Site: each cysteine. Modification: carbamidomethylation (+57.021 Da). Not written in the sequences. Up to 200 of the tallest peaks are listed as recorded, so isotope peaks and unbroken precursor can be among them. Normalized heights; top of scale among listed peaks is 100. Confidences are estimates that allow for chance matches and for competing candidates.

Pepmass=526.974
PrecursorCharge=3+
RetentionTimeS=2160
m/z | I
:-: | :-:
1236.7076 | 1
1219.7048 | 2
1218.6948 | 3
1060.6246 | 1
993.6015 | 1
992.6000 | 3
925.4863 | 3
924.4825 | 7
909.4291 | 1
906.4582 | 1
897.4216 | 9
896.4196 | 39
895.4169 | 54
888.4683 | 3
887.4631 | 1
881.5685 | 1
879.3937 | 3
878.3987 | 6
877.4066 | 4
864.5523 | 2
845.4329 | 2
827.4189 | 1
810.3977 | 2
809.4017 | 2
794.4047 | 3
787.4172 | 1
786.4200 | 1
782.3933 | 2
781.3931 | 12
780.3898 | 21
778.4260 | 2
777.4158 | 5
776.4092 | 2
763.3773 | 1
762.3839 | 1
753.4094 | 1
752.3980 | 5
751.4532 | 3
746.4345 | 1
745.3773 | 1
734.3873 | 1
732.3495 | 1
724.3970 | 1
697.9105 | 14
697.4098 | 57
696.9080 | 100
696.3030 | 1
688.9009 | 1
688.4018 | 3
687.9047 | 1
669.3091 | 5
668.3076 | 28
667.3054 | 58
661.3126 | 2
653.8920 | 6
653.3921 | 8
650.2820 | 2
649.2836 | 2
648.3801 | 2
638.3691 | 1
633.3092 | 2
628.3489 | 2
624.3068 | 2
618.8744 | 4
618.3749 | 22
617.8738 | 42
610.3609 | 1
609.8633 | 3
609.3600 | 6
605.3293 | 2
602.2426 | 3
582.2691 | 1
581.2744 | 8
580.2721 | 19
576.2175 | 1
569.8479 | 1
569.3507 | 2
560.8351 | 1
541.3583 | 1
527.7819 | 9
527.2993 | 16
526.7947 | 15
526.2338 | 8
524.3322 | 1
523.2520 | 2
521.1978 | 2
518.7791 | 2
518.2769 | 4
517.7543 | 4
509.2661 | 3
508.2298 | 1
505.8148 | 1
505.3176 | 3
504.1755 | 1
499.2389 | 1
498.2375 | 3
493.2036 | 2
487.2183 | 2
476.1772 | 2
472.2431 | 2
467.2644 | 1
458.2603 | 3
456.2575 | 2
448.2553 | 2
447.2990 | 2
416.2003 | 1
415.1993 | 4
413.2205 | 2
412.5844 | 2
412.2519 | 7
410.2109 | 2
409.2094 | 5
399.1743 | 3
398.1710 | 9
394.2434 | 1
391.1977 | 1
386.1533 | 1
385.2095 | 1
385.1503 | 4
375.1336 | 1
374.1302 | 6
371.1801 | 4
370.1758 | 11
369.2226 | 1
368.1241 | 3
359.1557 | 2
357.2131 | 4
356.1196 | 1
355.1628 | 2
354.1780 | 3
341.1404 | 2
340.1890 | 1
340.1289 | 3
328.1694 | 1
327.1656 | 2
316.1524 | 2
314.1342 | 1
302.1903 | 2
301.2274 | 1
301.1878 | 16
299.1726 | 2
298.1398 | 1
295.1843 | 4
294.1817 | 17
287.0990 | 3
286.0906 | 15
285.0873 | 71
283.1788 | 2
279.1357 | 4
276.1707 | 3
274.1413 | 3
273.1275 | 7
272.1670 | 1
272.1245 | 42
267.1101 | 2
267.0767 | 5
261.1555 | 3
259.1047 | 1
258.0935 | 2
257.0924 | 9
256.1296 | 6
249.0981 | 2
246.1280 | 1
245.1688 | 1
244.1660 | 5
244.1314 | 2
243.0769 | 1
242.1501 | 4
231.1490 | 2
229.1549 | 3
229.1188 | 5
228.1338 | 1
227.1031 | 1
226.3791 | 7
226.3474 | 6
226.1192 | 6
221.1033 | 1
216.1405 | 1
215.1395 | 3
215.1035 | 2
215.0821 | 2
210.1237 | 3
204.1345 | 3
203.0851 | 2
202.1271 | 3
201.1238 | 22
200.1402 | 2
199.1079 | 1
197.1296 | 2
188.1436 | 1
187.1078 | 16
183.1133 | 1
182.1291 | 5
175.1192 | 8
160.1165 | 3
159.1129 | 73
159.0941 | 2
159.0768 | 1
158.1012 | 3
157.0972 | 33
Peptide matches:
#1 SVSAPQQIINPIRR - fairly high
Formula: C68H119N23O20; Theoretical neutral mass: 1577.9002 Da; Intensity explained: 32%; Bonds covered: 8 of 13; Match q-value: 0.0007; Source protein: Insulin receptor substrate 1 (IRS1, P35568); Location: 639-652; Protein's organism: Homo sapiens; Residues the ladder does not order: S1-V2, I8-N10, P11-R13
Assignments: y1 at 175.12; y4 at 541.36; y7 at 881.57; y8(2+) at 505.32; y9(2+) at 569.35; y10(2+) at 617.87; y11(2+) at 653.39; y12(2+) at 696.91; b2 at 187.11; b3 at 274.14; y4-NH3 at 524.33; y5-NH3 at 638.37; y6-NH3 at 751.45; y8-NH3 at 992.60; y9-NH3(2+) at 560.84; y10-NH3(2+) at 609.36; y12-H2O(2+) at 687.90; y12-NH3(2+) at 688.40; b3-H2O at 256.13; b4-H2O at 327.17; b8-NH3 at 794.40; a2 at 159.11; int. PQQ at 354.18; int. PQQI at 467.26; a2 13C at 160.12; b4-H2O 13C at 328.17; y8(2+) 13C at 505.81; y9(2+) 13C at 569.85; y10-NH3(2+) 13C at 609.86; y10-NH3(2+) 13C2 at 610.36; y10(2+) 13C at 618.37; y10(2+) 13C2 at 618.87; y11(2+) 13C at 653.89; y12-NH3(2+) 13C at 688.90; y12(2+) 13C at 697.41; y12(2+) 13C2 at 697.91; y8-NH3 13C at 993.60
Looks chimeric with: GVDLSGNDFK [z=2] - b2 at 157.10; b3 at 272.12; y2 at 294.18; b4 at 385.21; y3 at 409.21; b5 at 472.24; y4 at 523.25; y5 at 580.27; y6 at 667.31; y7 at 780.39; y8 at 895.42

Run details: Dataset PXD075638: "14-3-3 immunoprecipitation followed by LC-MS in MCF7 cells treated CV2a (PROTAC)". Source species: Homo sapiens. The sample: strain: MCF7; material: cells; extract: pan-14-3-3 immunoprecipitation. The sample was digested using trypsin. Fragmentation: HCD; instrument: Orbitrap Exploris 480.